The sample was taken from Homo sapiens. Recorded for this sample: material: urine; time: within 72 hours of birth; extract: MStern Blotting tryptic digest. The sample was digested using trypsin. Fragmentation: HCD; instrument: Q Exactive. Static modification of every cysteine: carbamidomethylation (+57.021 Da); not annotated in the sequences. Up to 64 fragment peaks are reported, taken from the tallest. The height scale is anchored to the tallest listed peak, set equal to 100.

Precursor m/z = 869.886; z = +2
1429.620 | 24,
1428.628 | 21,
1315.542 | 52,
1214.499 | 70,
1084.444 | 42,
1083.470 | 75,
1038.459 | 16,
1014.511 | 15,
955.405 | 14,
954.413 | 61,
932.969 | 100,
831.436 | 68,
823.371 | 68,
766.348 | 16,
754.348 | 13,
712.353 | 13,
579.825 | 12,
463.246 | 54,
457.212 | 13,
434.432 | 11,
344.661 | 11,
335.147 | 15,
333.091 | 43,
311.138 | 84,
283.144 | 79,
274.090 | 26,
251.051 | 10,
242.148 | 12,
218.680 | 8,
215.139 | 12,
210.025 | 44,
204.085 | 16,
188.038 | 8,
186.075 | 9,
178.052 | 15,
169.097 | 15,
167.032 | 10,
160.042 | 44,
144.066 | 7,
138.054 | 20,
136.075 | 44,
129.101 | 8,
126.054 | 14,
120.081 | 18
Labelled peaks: 463.246 = y3, 766.348 = y6, 823.371 = y7, 954.413 = y8, 1083.470 = y9, 1214.499 = y10, 1315.542 = y11, 1428.628 = y12, 311.138 = b2, 129.101 = y1-H2O, 955.405 = b8-H2O, 283.144 = a2, 215.139 = internal LT, 120.081 = immonium F, 136.075 = immonium Y, 1429.620 = y12 isotope
Peptide matches: {"YFLTMEMGSTDCRK": 0.99}
Mods: only the fixed ones
Chemical formula: C73H115N19O24S3
Theoretical neutral mass: 1737.7524 Da
Share of listed intensity explained: 53%
Bond coverage: 8 of 13
Source protein: Cystatin-M (CST6, Q15828)
Residues: 87-100
Residues whose order the peaks leave open: Y1-F2, S9-D11, C12-K14